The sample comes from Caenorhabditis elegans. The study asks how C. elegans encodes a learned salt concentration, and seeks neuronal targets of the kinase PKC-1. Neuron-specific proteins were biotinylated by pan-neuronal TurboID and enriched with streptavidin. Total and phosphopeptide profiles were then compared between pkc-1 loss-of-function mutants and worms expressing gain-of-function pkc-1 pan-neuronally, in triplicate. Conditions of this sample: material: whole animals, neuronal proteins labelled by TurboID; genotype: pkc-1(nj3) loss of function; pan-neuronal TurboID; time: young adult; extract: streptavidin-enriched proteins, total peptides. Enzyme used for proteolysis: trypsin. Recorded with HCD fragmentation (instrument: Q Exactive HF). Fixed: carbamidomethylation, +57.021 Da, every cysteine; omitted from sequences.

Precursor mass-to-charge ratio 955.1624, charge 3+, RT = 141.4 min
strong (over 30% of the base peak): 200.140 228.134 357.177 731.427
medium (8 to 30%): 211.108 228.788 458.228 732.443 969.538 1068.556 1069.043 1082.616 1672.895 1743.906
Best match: NLETTAVYDIASQEFVLHTPTTTALK
Confidence: highly likely, 90%
Mods: none
Calculated monoisotopic mass: 2862.4651 Da
Mass error: +0.1 ppm
Backbone bonds with an ion: 8 of 25
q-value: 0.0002
Ions assigned: 200.140 a2 | 211.108 b2-NH3 | 228.134 b2 | 357.177 b3 | 458.228 b4 | 731.427 y7 | 969.538 y9 | 1082.616 y10 | 1672.895 y15 | 1743.906 y16